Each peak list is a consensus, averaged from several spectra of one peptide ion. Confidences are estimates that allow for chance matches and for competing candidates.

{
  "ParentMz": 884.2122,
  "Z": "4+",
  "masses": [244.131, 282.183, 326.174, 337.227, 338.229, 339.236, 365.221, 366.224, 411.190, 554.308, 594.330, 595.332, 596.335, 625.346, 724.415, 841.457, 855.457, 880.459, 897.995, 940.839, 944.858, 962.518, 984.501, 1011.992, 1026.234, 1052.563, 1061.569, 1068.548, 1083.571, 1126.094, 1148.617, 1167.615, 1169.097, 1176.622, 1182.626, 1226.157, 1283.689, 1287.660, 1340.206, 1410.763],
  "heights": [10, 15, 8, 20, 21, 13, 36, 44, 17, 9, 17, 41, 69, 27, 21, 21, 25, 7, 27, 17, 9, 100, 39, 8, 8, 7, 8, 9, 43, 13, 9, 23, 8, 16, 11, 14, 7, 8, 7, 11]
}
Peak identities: y4+ at 554.308, y5+ at 625.346, y6+ at 724.415, b14++ at 841.457, y7+ at 855.457, b15++ at 897.995, b16++ at 962.518, y8+ at 984.501, b18-H2O++ at 1052.563, b18++ at 1061.569, y9+ at 1083.571, b19++ at 1126.094, b20-H2O++ at 1167.615, b20++ at 1176.622, b21++ at 1226.157, y11+ at 1283.689, b23++ at 1340.206
Candidate sequences:
1) RDEQNLELVLRDSLLEPTETVVEMVAELHR | 90%
Molecular formula: C151H253N43O52S
Cleavages seen: 12 of 29

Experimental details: The origin of the sample is Escherichia coli. The spectra were recorded with HCD fragmentation.